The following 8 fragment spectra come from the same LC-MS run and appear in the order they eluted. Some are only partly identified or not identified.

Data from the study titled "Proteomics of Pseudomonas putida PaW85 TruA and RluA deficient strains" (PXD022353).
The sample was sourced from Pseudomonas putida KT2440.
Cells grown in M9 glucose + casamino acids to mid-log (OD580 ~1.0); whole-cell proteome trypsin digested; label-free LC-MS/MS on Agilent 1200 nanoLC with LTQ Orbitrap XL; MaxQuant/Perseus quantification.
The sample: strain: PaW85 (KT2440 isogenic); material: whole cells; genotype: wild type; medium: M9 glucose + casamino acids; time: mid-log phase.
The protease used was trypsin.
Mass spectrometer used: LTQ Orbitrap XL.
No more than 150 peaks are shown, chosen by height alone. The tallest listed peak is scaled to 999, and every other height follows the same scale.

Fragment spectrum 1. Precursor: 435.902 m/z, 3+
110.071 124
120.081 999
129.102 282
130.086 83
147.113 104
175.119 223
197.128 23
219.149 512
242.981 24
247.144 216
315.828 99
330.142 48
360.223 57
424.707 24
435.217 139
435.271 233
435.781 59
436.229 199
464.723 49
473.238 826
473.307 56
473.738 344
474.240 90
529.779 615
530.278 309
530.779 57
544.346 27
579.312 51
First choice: FVLPC[Carbamidomethyl]ANATRR with an M+1 precursor
Estimated confidence: very high, 99%
Monoisotopic mass: 1303.6819 Da
Protein: Lipid-A-disaccharide synthase (lpxB, Q88MG7)
Taxon: Pseudomonas putida
Fragment matches:
120.081 → immonium F
175.119 → y_1
219.149 → a_2
247.144 → b_2
315.828 → y_8^3
360.223 → b_3
424.707 → y_7^2
464.723 → y_8-17^2
473.238 → y_8^2
473.738 → y_8^2 13C
474.240 → y_8^2 13C2
529.779 → y_9^2
530.278 → y_9^2 13C
530.779 → y_9^2 13C2
579.312 → y_10^2

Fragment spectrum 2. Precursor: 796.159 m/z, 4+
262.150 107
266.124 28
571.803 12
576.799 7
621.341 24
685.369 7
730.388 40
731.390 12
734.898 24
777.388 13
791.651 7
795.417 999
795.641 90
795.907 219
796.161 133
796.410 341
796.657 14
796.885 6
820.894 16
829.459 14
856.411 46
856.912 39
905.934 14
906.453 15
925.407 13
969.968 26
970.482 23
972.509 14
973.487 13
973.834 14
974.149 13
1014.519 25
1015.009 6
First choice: HQLHAAGLADKVQVASAGTGDWHVGKAPDSR with an M+2 precursor
Estimated confidence: high, 90%
Monoisotopic mass: 3178.6020 Da
Protein: protein-tyrosine-phosphatase (etp, Q88LM6)
Taxon: Pseudomonas putida
Fragment matches:
262.150 → y_2
266.124 → b_2
571.803 → b_11^2
576.799 → y_10^2
621.341 → b_12^2
685.369 → b_13^2
730.388 → y_7
731.390 → y_7 13C
734.898 → b_14^2
777.388 → y_15^2
820.894 → y_16^2
829.459 → y_8
856.411 → y_17^2
856.912 → y_17^2 13C
905.934 → y_18^2
969.968 → y_19^2
973.487 → b_29^3
1014.519 → b_10

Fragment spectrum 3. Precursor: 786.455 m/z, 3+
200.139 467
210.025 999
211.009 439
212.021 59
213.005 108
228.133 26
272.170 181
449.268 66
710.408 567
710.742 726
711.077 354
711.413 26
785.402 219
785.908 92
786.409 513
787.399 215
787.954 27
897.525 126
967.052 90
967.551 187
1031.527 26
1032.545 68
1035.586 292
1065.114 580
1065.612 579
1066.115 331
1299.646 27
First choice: NIPVGSTIHGIELKPGKGAQIAR with an M+1 precursor
Estimated confidence: low, 60%
Lower-ranked matches: another sequence or form - low, 40%
Fragment matches:
200.139 → a_2
228.133 → b_2
449.268 → y_9^2
710.408 → y_21^3
710.742 → y_21^3 13C
711.077 → y_21^3 13C2
711.413 → y_21^3 13C3
897.525 → y_9
967.052 → y_19^2
967.551 → y_19^2 13C
1065.114 → y_21^2
1065.612 → y_21^2 13C
1066.115 → y_21^2 13C2

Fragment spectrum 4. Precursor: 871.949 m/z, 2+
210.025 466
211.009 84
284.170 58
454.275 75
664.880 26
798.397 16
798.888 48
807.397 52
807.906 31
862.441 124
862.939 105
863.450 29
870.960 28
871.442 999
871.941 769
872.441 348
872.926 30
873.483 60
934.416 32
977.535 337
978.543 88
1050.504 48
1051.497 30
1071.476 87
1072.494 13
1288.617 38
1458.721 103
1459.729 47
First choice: LGTEEIC[Carbamidomethyl]TRLDGLHK with an M+1 precursor
Estimated confidence: low, 60%
Lower-ranked matches: another sequence or form - low, 40%
Fragment matches:
284.170 → y_2
454.275 → y_4
798.397 → b_14^2
862.441 → parent-18^2
862.939 → parent-18^2 13C
871.442 → parent^2
871.941 → parent^2 13C
872.441 → parent^2 13C2
1288.617 → b_11
1458.721 → b_13
1459.729 → b_13 13C

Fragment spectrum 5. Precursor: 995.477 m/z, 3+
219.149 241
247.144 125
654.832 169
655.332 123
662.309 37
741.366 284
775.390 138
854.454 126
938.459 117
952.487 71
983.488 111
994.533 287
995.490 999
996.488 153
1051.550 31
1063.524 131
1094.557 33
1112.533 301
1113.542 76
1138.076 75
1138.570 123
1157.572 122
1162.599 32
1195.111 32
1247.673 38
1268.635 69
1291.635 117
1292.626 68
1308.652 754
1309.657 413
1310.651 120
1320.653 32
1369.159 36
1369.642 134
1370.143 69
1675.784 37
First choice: FVAGGN[Deamidated]QSGEDKAVSDLPVEEISFNFAR
Estimated confidence: very low, 30%
Lower-ranked matches: FVAGGNQ[Deamidated]SGEDKAVSDLPVEEISFNFAR - very low, 10%; another sequence or form - low, 60%
The site of the modification is ambiguous.
Fragment matches (first sequence):
219.149 → a_2
247.144 → b_2
654.832 → y_11^2
655.332 → int PVEEIS
741.366 → y_6
854.454 → y_7
952.487 → y_17-18^2
983.488 → y_8
1112.533 → y_9
1113.542 → y_9 13C
1291.635 → y_11-17
1308.652 → y_11
1309.657 → y_11 13C
1310.651 → y_11 13C2
1369.642 → y_26^2
1370.143 → y_26^2 13C

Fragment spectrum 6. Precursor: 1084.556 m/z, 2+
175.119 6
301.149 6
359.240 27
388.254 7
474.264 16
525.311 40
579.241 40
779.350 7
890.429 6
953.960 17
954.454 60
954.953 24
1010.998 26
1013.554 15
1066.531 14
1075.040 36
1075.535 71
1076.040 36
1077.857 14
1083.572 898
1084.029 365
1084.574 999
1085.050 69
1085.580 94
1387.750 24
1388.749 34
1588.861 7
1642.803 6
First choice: KGDYDSINFINNFLHQIK with an M+2 precursor
Estimated confidence: moderate, 75%
Lower-ranked matches: KGDYDSLNFINNFLHQIK with an M+2 precursor - very low, 10%
Leucine and isoleucine cannot be told apart here.
Fragment matches (first sequence):
301.149 → b_3
388.254 → y_3
525.311 → y_4
579.241 → b_5
779.350 → b_7
953.960 → b_16^2
954.454 → b_16^2 13C
954.953 → b_16^2 13C2
1010.998 → y_17-17^2
1013.554 → y_8
1075.040 → parent-17^2
1075.535 → parent-17^2 13C
1076.040 → parent-17^2 13C2
1387.750 → y_11
1388.749 → y_11 13C

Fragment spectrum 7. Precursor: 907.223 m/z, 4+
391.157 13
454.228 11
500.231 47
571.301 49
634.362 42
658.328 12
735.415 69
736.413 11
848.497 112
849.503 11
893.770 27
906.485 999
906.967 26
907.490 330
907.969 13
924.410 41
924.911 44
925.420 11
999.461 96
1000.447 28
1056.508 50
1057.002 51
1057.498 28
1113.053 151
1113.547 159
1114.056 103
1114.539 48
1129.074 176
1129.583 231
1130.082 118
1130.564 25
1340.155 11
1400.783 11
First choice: GLAEGNLEYKHRTEQDAQALPLNEVLTFLQAR with an M+1 precursor
Estimated confidence: low, 55%
Lower-ranked matches: another sequence or form - low, 45%
Fragment matches:
454.228 → int PLNE
634.362 → y_5
735.415 → y_6
736.413 → y_6 13C
848.497 → y_7
849.503 → y_7 13C
906.967 → parent^4
1056.508 → b_19^2
1057.002 → b_19^2 13C
1057.498 → b_19^2 13C2
1113.053 → b_20^2
1113.547 → b_20^2 13C
1114.056 → b_20^2 13C2
1129.074 → y_20^2
1129.583 → y_20^2 13C
1130.082 → y_20^2 13C2
1400.783 → y_12

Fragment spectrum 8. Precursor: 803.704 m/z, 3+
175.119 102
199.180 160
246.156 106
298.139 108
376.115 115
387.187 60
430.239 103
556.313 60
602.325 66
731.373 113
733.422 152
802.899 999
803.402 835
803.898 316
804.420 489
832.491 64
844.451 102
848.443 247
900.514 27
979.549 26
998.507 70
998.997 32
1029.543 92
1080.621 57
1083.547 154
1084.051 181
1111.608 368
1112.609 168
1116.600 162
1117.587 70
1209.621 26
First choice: C[Carbamidomethyl]WSSDTYNPWPGIIETAPASR with an M+1 precursor
Estimated confidence: high, 90%
Monoisotopic mass: 2407.0903 Da
Protein: 3-hydroxyisobutyrate dehydrogenase (mmsB, Q88E02)
Taxon: Pseudomonas putida
Fragment matches:
175.119 → y_1
430.239 → y_4
556.313 → y_11^2
602.325 → y_6
731.373 → y_7
844.451 → y_8
1111.608 → y_11
1112.609 → y_11 13C